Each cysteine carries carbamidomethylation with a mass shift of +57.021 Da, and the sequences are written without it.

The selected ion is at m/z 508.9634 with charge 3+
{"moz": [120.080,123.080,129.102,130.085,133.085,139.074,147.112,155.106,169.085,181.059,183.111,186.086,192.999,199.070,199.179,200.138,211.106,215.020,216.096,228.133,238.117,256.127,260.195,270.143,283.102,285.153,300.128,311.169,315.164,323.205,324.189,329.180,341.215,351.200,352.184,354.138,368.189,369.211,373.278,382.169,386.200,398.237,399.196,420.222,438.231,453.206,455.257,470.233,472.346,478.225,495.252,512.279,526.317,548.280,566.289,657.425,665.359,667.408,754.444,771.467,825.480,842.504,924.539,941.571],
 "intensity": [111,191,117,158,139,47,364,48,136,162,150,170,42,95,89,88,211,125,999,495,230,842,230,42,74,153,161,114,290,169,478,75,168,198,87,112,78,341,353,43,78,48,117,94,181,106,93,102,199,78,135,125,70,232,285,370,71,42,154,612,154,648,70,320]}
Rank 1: NLIS[+27.9949]QVANGQVLIK (uncertain); alternatively [+27.9949]-NLISQVANGQVLIK (outside chance)
Too few site-determining ions to place the modification firmly.
Observed mass: 1523.868 Da
Assigned peaks, assuming the first: y1-H2O at 129.102, y1-NH3 at 130.085, y1 at 147.112, internal AN at 186.086, a2 at 200.138, b2-NH3 at 211.106, b2 at 228.133, y2 at 260.195, internal VAN at 285.153, internal NGQ at 300.128, b3-H2O at 323.205, b3-NH3 at 324.189, b3 at 341.215, y3 at 373.278, internal GQVL at 398.237, internal NGQV at 399.196, b4-H2O at 438.231, y4 at 472.346, b5-H2O at 566.289, y6 at 657.425, b6-H2O at 665.359, y7-NH3 at 754.444, y7 at 771.467, y8-NH3 at 825.480, y8 at 842.504, y9-NH3 at 924.539, y9 at 941.571

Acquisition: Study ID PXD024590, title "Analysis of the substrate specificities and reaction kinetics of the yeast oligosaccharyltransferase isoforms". This sample is of Saccharomyces cerevisiae origin. Sample conditions: strain: BY4742 derivative; material: purified oligosaccharyltransferase complex; genotype: OST3 complex only (ost6 deletion, OST3 overexpression, OST4-1D4 tag); extract: tryptic peptides, EndoH deglycosylated. The proteins underwent trypsin digestion. Instrument = Q Exactive; fragmentation = HCD.